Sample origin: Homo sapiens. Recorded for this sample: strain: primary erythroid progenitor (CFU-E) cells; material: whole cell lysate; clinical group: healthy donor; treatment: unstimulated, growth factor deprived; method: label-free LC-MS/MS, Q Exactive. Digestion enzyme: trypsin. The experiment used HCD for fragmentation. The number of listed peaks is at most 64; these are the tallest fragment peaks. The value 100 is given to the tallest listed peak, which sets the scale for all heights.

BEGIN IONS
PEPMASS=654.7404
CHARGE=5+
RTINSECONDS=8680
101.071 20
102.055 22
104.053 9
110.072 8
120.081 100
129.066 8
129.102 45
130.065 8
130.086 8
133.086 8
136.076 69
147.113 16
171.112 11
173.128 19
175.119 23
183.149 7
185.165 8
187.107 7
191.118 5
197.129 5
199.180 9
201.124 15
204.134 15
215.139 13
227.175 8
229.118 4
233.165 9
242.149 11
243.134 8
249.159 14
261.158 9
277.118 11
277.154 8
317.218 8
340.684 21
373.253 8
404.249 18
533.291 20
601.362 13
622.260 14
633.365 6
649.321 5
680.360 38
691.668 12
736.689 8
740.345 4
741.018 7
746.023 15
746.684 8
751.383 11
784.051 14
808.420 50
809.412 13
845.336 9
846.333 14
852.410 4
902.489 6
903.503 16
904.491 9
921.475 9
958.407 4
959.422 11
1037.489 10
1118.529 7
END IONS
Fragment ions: y1 +K at 147.113, y2 +G at 204.134, y3 +L at 317.218, y4 +S at 404.249, y5 +E at 533.291, y6 +F at 680.360, y6²⁺ at 340.684, y8 +GA at 808.420, b17³⁺ at 691.668, b18²⁺ +Y at 1118.529, b18³⁺ at 746.023, y1-H2O at 129.102, y1-NH3 at 130.086, y2-NH3 at 187.107, internal GA at 129.066, internal LG at 171.112, internal SL-CO at 173.128, internal LL-CO at 199.180, internal SL at 201.124, internal EL-CO at 215.139, internal LL at 227.175, internal LQ at 242.149, internal EL at 243.134, internal YL-CO at 249.159, internal FE at 277.118, internal YL at 277.154, immonium Q at 101.071, immonium E at 102.055, immonium F at 120.081, immonium Y at 136.076
Interpretation: TTKNEEENEKEKELQLEYLLGAFESLGK
Conf.: 0.90
Not ruled out: nothing close
Elemental formula: C143H229N35O52
Monoisotopic mass: 3268.6351 Da
Precursor error: +9.3 ppm
Share of listed intensity explained: 67%
Bond coverage: 9 of 27
Taxon: Homo sapiens
Order not shown by the fragments: T1-E17, G21-A22